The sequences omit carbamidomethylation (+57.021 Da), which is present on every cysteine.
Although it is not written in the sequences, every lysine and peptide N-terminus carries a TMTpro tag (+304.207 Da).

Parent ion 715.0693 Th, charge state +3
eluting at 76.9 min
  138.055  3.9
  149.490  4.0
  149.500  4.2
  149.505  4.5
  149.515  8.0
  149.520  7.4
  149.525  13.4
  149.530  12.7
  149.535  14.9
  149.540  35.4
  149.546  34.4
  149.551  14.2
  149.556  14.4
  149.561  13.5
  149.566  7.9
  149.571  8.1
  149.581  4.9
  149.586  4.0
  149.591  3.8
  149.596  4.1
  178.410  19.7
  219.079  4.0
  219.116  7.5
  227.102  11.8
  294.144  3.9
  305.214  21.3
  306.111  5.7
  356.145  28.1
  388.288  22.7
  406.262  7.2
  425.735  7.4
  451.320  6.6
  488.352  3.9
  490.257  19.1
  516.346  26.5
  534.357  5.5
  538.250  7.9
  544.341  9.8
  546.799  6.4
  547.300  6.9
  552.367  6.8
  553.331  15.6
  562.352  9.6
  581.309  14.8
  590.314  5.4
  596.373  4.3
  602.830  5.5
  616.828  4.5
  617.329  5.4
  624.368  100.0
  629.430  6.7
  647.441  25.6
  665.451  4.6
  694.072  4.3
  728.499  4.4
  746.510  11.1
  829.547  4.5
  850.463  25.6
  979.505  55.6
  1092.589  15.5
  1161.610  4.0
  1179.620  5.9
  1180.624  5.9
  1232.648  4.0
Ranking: no confident match
Precursor neutral mass: 2142.186 Da

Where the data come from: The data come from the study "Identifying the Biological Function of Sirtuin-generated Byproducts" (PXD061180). Sample organism: Homo sapiens. Sample details: strain: HCT116; material: cell lysate; extract: soluble fraction after 48-58 °C heat gradient; multiplexed treatments: water control, O-acetyl-ADP-ribose, ADP-ribose, nicotinamide, NAD, AMP (1 mM each). Proteins were subjected to digestion with trypsin. The peptide ions were fragmented by HCD; the mass spectrometer was Orbitrap Fusion Lumos.